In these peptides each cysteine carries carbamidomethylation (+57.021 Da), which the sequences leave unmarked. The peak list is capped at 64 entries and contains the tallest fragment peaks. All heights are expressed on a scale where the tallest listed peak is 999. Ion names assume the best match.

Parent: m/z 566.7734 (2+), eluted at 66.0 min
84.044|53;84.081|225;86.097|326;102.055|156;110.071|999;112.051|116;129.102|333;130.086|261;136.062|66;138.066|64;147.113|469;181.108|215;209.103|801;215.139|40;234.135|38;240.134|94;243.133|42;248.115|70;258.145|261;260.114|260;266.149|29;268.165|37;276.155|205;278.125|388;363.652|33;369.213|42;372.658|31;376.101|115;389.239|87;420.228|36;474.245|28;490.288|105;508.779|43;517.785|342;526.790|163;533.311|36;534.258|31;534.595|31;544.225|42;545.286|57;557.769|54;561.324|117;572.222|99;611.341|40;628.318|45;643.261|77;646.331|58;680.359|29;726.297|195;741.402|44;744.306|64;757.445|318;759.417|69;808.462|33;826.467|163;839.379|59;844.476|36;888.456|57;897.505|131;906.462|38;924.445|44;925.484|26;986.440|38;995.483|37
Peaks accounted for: 147.113 is y1 +K, 276.155 is y2 +E, 389.239 is y3 +L, 490.288 is y4 +T, 561.324 is y5 +A, 757.445 is y7 +PV, 924.445 is y8 +S[+79.9663], 995.483 is y9 +A, 209.103 is b2 +HA, 376.101 is b3 +S[+79.9663], 572.222 is b5 +PV, 643.261 is b6 +A, 744.306 is b7 +T, 372.658 is b7(2+), 986.440 is b9 +LE, 129.102 is y1-H2O, 130.086 is y1-NH3, 258.145 is y2-H2O, 826.467 is y8-H3PO4, 897.505 is y9-H3PO4, 278.125 is b3-H3PO4, 474.245 is b5-H3PO4, 545.286 is b6-H3PO4, 646.331 is b7-H3PO4, 726.297 is b7-H2O, 363.652 is b7-H2O(2+), 759.417 is b8-H3PO4, 839.379 is b8-H2O, 888.456 is b9-H3PO4, 181.108 is a2, 544.225 is a5, 517.785 is precursor-H3PO4(2+), 557.769 is precursor-H2O(2+), 215.139 is TL internal, 243.133 is LE internal, 268.165 is PVA internal, 369.213 is PVAT internal, 611.341 is PVATLE internal, 84.044 is E-H2O immonium, 84.081 is K-NH3 immonium, 86.097 is L/I immonium, 102.055 is E immonium, 110.071 is H immonium
Call: HAS[+79.9663]PVATLEK - 99%
Formula: C46H78N13O18P | Calculated monoisotopic mass: 1131.5325 Da | Bond coverage: 8 of 9 | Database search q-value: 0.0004 | Protein match: Moesin/ezrin/radixin homolog 1 (frm-1, G5EEG8) | Taxon: Caenorhabditis elegans

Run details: Sample origin: Caenorhabditis elegans. Sample conditions: material: whole animals, neuronal proteins labelled by TurboID; genotype: pkc-1(nj3) loss of function; pan-neuronal TurboID; time: young adult; extract: streptavidin-enriched proteins, phosphopeptides. Proteins were proteolysed with trypsin. Instrument = Q Exactive HF; fragmentation = HCD.